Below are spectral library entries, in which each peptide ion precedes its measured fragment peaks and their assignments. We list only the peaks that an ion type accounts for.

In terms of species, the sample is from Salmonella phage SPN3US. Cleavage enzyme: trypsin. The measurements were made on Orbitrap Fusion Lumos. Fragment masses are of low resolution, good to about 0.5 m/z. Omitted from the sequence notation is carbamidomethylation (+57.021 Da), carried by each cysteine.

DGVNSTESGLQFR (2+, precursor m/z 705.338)
157.00 12 y1-H2O
173.13 25 b2
175.07 38 y1
244.11 29 a3
272.10 60 b3
322.17 32 y2
386.19 23 b4
450.25 38 y3
460.25 18 y8-H2O(2+)
473.20 12 b5
563.25 17 y4
620.29 66 y5
818.32 16 y7-H2O
836.34 100 y7
937.41 100 y8
938.48 13 y8 13C
1024.42 90 y9
1025.40 15 y9 13C
1121.45 20 y10-NH3
1138.44 93 y10
1139.44 15 y10 13C
P(correct): 0.99

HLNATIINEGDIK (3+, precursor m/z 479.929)
110.18 46 immonium H
129.18 36 y1-H2O
147.13 38 y1
223.24 21 a2
251.23 51 b2
260.26 100 y2
347.22 21 b3-H2O
365.25 32 b3
432.34 41 y4
436.31 55 b4
519.33 100 b5-H2O
520.27 37 b5-H2O 13C
537.26 60 b5 or y10(2+)
561.32 35 y5
646.39 22 b12(2+)
650.35 47 b6
651.36 23 b6 13C
658.36 24 y6-NH3
675.37 89 y6
676.32 46 y6 13C
788.41 41 y7
P(correct): 0.99

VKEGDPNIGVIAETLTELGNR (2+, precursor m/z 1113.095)
175.20 34 y1
228.13 43 b2
339.23 22 b3-H2O
346.27 23 y3
357.15 32 b3
459.18 48 y4
529.19 100 b5
530.24 45 b5 13C
689.31 23 y6
903.44 34 y8
1032.45 24 y9
1103.42 30 y10
1104.41 39 prec-H2O(2+)
1216.56 35 y11
1372.61 38 y13
P(correct): 0.99